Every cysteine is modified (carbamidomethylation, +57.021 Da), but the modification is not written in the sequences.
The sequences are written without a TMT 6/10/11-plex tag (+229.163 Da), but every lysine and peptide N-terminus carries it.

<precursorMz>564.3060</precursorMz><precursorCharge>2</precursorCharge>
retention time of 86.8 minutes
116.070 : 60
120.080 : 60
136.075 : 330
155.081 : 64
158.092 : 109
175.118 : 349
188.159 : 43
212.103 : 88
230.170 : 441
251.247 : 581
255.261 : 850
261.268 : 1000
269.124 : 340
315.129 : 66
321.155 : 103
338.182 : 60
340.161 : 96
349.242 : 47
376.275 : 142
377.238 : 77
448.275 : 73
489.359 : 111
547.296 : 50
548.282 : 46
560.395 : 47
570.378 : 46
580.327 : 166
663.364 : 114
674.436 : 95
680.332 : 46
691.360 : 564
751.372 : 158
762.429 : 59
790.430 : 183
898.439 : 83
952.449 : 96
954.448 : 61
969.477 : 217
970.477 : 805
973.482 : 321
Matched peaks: imm F (120.08), imm Y (136.08), y1-17 (158.09), y1 (175.12), cleaved tag (230.17), int ADQ (315.13), y2-17 (321.16), y2 (338.18), a1 (349.24), b1 (377.24), b2 (448.28), y4-18 (547.30), y4-17 (548.28), a4 (663.36), y5 (680.33), b4 (691.36), y6 (751.37), a5 (762.43), b5 (790.43)
Top hit: FADQVYR (firm, 98%)
Mods: only the fixed ones
Elemental formula: C49[13C]4H79N12[15N]O14
Calculated mass: 1126.5974 Da
Mass error: +0.0 ppm
Bonds covered: 5 of 6
Protein match: Argininosuccinate synthase (MGAL_10B048083, A0A8B6HSX4)
Position in protein: 318-324
Species: Mytilus galloprovincialis
Neutral mass: 1126.597 Da
Order taken from the database: D3-Q4

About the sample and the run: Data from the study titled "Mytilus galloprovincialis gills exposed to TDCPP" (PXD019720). Organism(s): Mytilus galloprovincialis. Experimental condition: run type: fraction series; material: gills; mixed conditions: control, solvent control (acetone) and TDCPP 10 µg/L at 7 and 28 days; extract: high pH reversed-phase peptide fraction; fraction: fraction 4. Protein digestion was performed with trypsin. Mass spectrometer: LTQ Orbitrap Elite.